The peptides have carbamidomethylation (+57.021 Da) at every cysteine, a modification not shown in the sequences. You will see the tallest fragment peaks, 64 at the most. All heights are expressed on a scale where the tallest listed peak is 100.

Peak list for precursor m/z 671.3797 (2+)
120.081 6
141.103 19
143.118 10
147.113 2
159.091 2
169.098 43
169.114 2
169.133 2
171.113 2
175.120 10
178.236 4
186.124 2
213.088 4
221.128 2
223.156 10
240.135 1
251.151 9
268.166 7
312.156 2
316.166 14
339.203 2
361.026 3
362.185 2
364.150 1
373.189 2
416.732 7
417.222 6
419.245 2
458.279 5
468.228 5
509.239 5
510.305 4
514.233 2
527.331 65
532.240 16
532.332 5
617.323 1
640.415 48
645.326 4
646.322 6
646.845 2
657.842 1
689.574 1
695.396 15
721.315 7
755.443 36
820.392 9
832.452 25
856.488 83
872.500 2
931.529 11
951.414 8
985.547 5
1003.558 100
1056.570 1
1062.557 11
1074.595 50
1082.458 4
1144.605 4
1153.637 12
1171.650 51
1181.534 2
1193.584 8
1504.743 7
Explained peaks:
y9 1003.558
y8 856.488
y5 527.331
y11 1171.650
y10 1074.595
y6 640.415
PA internal 169.098
y7 755.443
PA-28 internal 141.103
PAFTD internal 532.240
PAF internal 316.166
y11-18 1153.637
a2 143.118
y1 175.120
b3 268.166
imm F 120.081
y9-18 985.547
PAFTDI internal 645.326
y5-17 510.305
b4 339.203
b2 171.113
PAA internal 240.135
FTD internal 364.150
Peptide call: GLPAFTDIPAALR [99%]
Modifications: none
Monoisotopic mass: 1340.7452 Da
Error: -0.3 ppm
Cleavages seen: 8 of 12
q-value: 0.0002

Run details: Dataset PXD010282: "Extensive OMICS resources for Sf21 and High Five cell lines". The study covers Spodoptera frugiperda and Trichoplusia ni. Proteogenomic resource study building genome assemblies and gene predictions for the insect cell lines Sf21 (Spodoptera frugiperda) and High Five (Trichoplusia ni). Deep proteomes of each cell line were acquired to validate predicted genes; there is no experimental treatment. The peptides result from digestion with trypsin. The peak lists were processed by MaxQuant, which moves fragments of known charge to their 1+ m/z.